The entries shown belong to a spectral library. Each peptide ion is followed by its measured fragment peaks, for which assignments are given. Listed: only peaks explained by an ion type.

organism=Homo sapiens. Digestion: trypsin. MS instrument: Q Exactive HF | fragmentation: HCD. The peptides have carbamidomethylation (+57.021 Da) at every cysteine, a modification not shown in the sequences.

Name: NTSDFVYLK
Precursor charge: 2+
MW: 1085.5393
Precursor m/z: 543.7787
Mz=84.0814, rel_int=31, ion=immonium K-NH3
Mz=86.0970, rel_int=100, ion=immonium L/I
Mz=87.0558, rel_int=30, ion=a1
Mz=88.0398, rel_int=28, ion=immonium D
Mz=120.0809, rel_int=36, ion=immonium F
Mz=129.1026, rel_int=48, ion=y1-H2O
Mz=130.0866, rel_int=22, ion=y1-NH3
Mz=136.0758, rel_int=31, ion=immonium Y
Mz=147.1131, rel_int=45, ion=y1
Mz=171.0765, rel_int=24, ion=internal TS-H2O
Mz=188.1035, rel_int=37, ion=a2
Mz=189.0872, rel_int=5, ion=internal TS
Mz=199.0715, rel_int=10, ion=b2-NH3
Mz=216.0986, rel_int=19, ion=b2
Mz=247.1465, rel_int=6, ion=internal FV
Mz=260.1979, rel_int=21, ion=y2
Mz=350.1361, rel_int=11, ion=internal SDF
Mz=362.1719, rel_int=7, ion=internal DFV
Mz=423.2600, rel_int=31, ion=y3
Mz=449.2052, rel_int=11, ion=internal SDFV
Mz=522.3323, rel_int=17, ion=y4
Mz=535.2681, rel_int=5, ion=precursor-NH3²⁺
Mz=646.2786, rel_int=4, ion=b6-H2O
Mz=669.3984, rel_int=19, ion=y5
Mz=784.4249, rel_int=17, ion=y6
Mz=871.4496, rel_int=32, ion=y7
Mz=972.5111, rel_int=6, ion=y8
Probability: 0.99